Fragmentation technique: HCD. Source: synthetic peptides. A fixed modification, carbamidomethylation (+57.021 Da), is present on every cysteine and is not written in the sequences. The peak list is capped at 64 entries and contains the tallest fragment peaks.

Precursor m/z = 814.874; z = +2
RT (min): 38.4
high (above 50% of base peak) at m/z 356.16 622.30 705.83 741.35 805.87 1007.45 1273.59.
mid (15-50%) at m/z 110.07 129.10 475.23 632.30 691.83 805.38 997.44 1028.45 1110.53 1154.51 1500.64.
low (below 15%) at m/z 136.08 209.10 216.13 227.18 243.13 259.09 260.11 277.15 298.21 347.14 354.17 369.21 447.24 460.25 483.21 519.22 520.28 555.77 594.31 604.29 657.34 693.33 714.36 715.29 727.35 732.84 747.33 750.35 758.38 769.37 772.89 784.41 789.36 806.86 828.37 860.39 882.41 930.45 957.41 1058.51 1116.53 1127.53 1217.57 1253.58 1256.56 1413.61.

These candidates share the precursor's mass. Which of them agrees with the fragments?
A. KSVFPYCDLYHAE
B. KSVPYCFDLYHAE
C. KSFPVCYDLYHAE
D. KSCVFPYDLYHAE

D = KSCVFPYDLYHAE. Matched ions (b and y): 14 for A, 14 for B, 15 for C and 19 for D.

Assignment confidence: 99%
Assigned peaks: 356.16 y3, 519.22 y4, 632.30 y5, 747.33 y6, 1007.45 y8, 1154.51 y9, 1253.58 y10, 1413.61 y11, 1500.64 y12, 216.13 b2, 475.23 b4, 622.30 b5, 882.41 b7, 997.44 b8, 1110.53 b9, 555.77 b9++, 1273.59 b10, 705.83 b11++, 741.35 b12++, 604.29 b5-H2O, 1256.56 b10-NH3, 732.84 b12-NH3++, 447.24 a4, 594.31 a5, 805.87 prec-H2O++, 209.10 internal HA, 260.11 internal CV, 277.15 internal LY, 347.14 internal SCV, 789.36 internal PYDLYH, 110.07 imm. H, 136.08 imm. Y